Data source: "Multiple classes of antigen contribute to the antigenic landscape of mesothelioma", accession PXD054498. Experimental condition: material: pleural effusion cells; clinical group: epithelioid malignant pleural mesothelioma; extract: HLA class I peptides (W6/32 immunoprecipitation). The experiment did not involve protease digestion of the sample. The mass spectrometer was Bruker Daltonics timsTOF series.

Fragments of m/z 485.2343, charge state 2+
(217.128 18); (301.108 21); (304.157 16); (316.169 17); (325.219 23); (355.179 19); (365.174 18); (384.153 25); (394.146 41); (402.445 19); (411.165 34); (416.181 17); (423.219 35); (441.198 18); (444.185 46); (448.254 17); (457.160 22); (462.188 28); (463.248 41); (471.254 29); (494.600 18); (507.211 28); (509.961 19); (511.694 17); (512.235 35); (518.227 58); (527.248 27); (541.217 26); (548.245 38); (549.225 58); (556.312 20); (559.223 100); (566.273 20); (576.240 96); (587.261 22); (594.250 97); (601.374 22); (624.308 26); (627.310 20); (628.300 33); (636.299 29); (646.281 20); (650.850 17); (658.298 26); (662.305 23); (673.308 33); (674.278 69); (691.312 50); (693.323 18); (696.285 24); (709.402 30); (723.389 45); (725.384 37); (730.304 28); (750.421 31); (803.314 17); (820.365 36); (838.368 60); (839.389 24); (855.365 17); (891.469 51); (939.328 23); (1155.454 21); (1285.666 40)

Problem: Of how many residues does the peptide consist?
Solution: Number of residues: 9.

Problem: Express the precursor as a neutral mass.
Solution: The m/z less the proton mass (1.00728), all multiplied by 2, is 968.454 Da.

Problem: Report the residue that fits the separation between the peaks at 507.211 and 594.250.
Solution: gap=87.039; residue=serine (S); residue mass=87.032

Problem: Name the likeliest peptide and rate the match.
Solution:
1. FSSANSPFL	95%

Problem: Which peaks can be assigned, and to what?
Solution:
ion	m/z
y(4)	463.248
b(5)	507.211
b(6)	594.250
b(7)	691.312
b(8)	838.368
b(6)-H2O	576.240
b(7)-H2O	673.308
b(7)-NH3	674.278
b(8)-H2O	820.365